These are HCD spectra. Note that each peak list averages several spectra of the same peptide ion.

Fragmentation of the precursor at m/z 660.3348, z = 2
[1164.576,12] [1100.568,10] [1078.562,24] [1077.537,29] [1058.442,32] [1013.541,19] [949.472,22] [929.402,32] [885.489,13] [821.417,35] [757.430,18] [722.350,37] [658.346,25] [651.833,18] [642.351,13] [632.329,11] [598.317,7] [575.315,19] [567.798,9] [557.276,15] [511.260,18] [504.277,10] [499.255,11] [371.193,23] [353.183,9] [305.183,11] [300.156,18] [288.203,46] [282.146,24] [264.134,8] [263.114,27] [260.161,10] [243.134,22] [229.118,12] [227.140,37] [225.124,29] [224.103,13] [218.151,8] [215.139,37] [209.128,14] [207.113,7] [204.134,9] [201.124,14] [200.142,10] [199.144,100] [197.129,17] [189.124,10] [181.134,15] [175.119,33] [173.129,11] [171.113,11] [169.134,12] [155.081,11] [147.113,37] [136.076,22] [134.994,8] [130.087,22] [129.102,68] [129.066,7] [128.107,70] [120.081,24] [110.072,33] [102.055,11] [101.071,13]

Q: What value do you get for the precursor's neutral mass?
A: 1318.655 Da, calculated as (m/z − 1.00728) × 2.

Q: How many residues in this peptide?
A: Peptide length = 12 residues.

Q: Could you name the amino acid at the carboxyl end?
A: It is arginine (R).

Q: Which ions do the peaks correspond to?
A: 175.119 = y1 +R, 288.203 = y2 +L, 504.277 = y4 +TD, 575.315 = y5 +A, 722.350 = y6 +M[Oxidation], 821.417 = y7 +V, 949.472 = y8 +Q, 1077.537 = y10 +GA, 1164.576 = y11 +S, 243.134 = b2 +[Acetyl]-LS, 300.156 = b3 +G, 371.193 = b4 +A, 499.255 = b5 +Q, 598.317 = b6 +V, 658.346 = y6-CH4SO, 757.430 = y7-CH4SO, 885.489 = y8-CH4SO, 1013.541 = y10-CH4SO, 1100.568 = y11-CH4SO, 225.124 = b2-H2O, 282.146 = b3-H2O, 353.183 = b4-H2O, 128.107 = a1, 215.139 = a2, 101.071 = immonium Q

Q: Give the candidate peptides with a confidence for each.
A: [Acetyl]-LSGAQVM[Oxidation]ATDLR
Certainty: very high